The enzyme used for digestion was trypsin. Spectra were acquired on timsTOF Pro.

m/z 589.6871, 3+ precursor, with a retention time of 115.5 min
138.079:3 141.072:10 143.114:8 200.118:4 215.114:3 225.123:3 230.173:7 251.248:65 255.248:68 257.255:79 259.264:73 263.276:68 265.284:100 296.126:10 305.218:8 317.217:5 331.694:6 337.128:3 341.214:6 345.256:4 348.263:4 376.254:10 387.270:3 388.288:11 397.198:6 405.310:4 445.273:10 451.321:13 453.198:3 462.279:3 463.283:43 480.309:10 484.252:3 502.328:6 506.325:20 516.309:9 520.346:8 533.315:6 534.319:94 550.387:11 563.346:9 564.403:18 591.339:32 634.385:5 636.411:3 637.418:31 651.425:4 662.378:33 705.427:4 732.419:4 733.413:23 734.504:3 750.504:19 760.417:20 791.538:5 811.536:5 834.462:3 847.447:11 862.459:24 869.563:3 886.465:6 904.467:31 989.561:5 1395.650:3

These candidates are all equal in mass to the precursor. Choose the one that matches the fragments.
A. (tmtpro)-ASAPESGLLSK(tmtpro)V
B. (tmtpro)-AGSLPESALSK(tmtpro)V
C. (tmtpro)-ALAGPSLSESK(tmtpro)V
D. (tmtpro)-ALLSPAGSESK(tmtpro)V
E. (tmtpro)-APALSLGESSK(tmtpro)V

Final answer: A, (tmtpro)-ASAPESGLLSK(tmtpro)V. b and y ions matched to peaks: 9 for A, 4 for B, 3 for C, 3 for D and 3 for E.

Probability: 99%
Peak labels:
376.254 → b1
445.273 → b2-H2O
463.283 → b2
506.325 → a3
516.309 → b3-H2O
534.319 → b3
550.387 → y2
637.418 → y3
732.419 → a5
750.504 → y4
760.417 → b5
847.447 → b6
886.465 → b7-H2O
904.467 → b7
Another precursor seems to contribute: (tmtpro)-TGQAAELGGLLK(tmtpro)/3 at m/z 589.36, with y1 451.321, y2 564.403, b3 591.339, b4 662.378, b5 733.413, y4 734.504, b6 862.459